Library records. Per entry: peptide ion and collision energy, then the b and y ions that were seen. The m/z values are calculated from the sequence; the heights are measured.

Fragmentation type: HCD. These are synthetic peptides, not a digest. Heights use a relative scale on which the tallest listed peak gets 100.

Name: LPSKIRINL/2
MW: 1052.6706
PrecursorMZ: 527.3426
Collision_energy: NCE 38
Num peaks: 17
132.102 2 y_1
211.144 6 b_2
246.145 2 y_2
298.176 1 b_3
348.232 2 b_6^2+
378.758 5 y_6^2+
422.274 11 y_7^2+
426.271 2 b_4
461.795 6 b_8^2+
470.801 50 y_8^2+
515.330 15 y_4
628.414 34 y_5
695.456 4 b_6
756.509 33 y_6
843.541 100 y_7
922.583 2 b_8
940.594 33 y_8

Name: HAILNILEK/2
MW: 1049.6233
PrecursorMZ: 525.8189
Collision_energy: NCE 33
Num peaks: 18
147.113 36 y_1
209.103 100 b_2
275.161 5 b_5^2+
276.155 34 y_2
322.187 29 b_3
331.703 4 b_6^2+
388.245 2 b_7^2+
389.239 27 y_3
435.271 18 b_4
502.324 8 y_4
549.314 87 b_5
616.366 15 y_5
662.398 95 b_6
729.451 27 y_6
775.482 20 b_7
842.535 61 y_7
904.525 9 b_8
913.572 53 y_8

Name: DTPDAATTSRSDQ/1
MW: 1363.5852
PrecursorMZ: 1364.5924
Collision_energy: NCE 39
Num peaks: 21
147.076 8 y_1
217.082 7 b_2
262.103 4 y_2
314.135 10 b_3
349.135 3 y_3
429.162 9 b_4
500.199 16 b_5
505.237 9 y_4
571.236 8 b_6
592.269 13 y_5
693.316 9 y_6
773.331 5 b_8
794.364 4 y_7
865.401 6 y_8
936.438 100 y_9
1016.464 7 b_10
1051.465 3 y_10
1103.496 19 b_11
1148.518 6 y_11
1218.523 31 b_12
1249.566 32 y_12

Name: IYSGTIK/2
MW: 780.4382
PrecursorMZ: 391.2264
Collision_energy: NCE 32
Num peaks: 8
147.113 23 y_1
260.197 27 y_2
277.155 8 b_2
361.245 8 y_3
418.266 14 y_4
505.298 100 y_5
522.256 3 b_5
668.361 88 y_6

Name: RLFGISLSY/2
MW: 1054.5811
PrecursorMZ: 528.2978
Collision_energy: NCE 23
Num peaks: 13
182.081 68 y_1
269.113 100 y_2
270.192 2 b_2
337.703 3 b_6^2+
382.197 5 y_3
394.245 7 b_7^2+
417.261 2 b_3
437.761 26 b_8^2+
469.229 8 y_4
587.366 21 b_5
674.398 11 b_6
787.482 40 b_7
874.515 28 b_8

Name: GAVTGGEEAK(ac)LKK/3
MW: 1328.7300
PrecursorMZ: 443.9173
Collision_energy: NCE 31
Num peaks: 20
129.066 13 b_2
147.113 12 y_1
228.134 8 b_3
275.208 10 y_2
315.221 2 y_5^2+
329.182 3 b_4
379.742 2 y_6^2+
388.292 7 y_3
444.263 4 y_7^2+
472.774 19 y_8^2+
501.285 61 y_9^2+
551.809 100 y_10^2+
558.397 10 y_4
601.343 13 y_11^2+
629.434 17 y_5
758.477 20 y_6
887.520 6 y_7
944.541 11 y_8
1001.563 20 y_9
1102.610 4 y_10

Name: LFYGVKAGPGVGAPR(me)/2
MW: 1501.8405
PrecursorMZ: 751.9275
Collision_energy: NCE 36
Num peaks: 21
189.135 14 y_1
261.160 32 b_2
286.187 7 y_2
414.246 11 y_4
424.223 3 b_3
462.275 24 y_10^2+
481.245 17 b_4
540.320 7 y_12^2+
570.336 3 y_6
621.851 14 y_13^2+
667.389 30 y_7
695.385 4 y_14^2+
724.410 74 y_8
779.445 7 b_7
795.447 100 y_9
836.466 3 b_8
923.542 66 y_10
933.519 3 b_9
1022.611 10 y_11
1079.632 28 y_12
1242.695 20 y_13

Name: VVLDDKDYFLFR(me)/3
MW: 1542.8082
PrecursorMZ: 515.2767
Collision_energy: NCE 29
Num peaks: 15
189.135 7 y_1
199.144 24 b_2
336.203 9 y_2
449.287 13 y_3
501.774 10 y_7^2+
559.287 32 y_8^2+
596.355 16 y_4
616.801 31 y_9^2+
673.343 100 y_10^2+
722.877 24 y_11^2+
759.419 19 y_5
874.446 30 y_6
1002.541 5 y_7
1117.568 4 y_8
1232.595 4 y_9

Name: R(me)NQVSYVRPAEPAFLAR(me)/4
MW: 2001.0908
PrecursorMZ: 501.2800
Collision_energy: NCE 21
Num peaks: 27
187.132 2 y_3^2+
207.116 3 b_3^2+
256.651 3 b_4^2+
260.172 8 y_2
260.666 10 y_4^2+
285.167 1 b_2
300.167 5 b_5^2+
344.711 26 y_6^2+
373.256 17 y_3
413.226 16 b_3
438.902 4 b_11^3+
471.253 2 b_12^3+
494.932 2 b_13^3+
509.283 1 b_8^2+
512.294 4 b_4
520.324 33 y_4
591.361 5 y_5
593.328 2 b_10^2+
599.326 1 b_5
620.862 5 y_11^2+
657.849 100 b_11^2+
688.414 7 y_6
702.393 14 y_12^2+
741.894 41 b_13^2+
745.909 29 y_13^2+
762.389 1 b_6
815.428 10 b_14^2+

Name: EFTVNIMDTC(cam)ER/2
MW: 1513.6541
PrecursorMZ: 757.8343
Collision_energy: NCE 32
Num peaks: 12
175.119 19 y_1
277.118 16 b_2
304.162 3 y_2
378.166 16 b_3
464.192 6 y_3
565.240 43 y_4
680.267 32 y_5
811.307 94 y_6
924.391 39 y_7
1038.434 100 y_8
1137.503 29 y_9
1238.550 24 y_10